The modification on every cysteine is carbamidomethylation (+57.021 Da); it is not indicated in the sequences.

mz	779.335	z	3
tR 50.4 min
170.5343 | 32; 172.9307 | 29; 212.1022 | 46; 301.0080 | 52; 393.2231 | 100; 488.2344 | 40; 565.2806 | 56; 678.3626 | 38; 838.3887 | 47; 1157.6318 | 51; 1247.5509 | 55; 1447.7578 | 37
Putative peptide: GPNSCAVTACATGNHCIGDAFR (prob. 90%)
Theoretical neutral mass: 2334.9892 Da
Matched intensity: 66%
Backbone bonds with an ion: 6 of 21
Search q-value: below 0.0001
Protein match: 3-oxoacyl-[acyl-carrier-protein] synthase 2 (fabF, A0A0K2G906)
Location: 158-179
Protein's organism: Nitrospira moscoviensis
Neutral mass: 2334.983 Da
Order taken from the database: G1-A11, T12-N14, G18-D19, A20-R22
Fragment ions:
y3	393.2231
y5	565.2806
y6	678.3626
y7	838.3887
y8^2	488.2344
y11	1247.5509
PN internal	212.1022

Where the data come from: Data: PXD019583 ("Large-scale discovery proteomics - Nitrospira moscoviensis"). The biological source of the sample is Nitrospira moscoviensis. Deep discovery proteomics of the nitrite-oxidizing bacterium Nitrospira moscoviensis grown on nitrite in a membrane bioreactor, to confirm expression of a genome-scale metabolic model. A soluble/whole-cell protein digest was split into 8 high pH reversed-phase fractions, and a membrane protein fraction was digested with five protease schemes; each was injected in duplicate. Sample details: run type: fraction series; strain: M-1; genome: NZ_CP011801.1; material: cells; medium: NOB mineral salts medium with nitrite; setting: membrane bioreactor, steady state; extract: soluble protein fraction, high pH reversed-phase fractionated; fraction: high pH fraction 8. Peptides were generated by digestion with trypsin. Spectra were acquired on Q Exactive.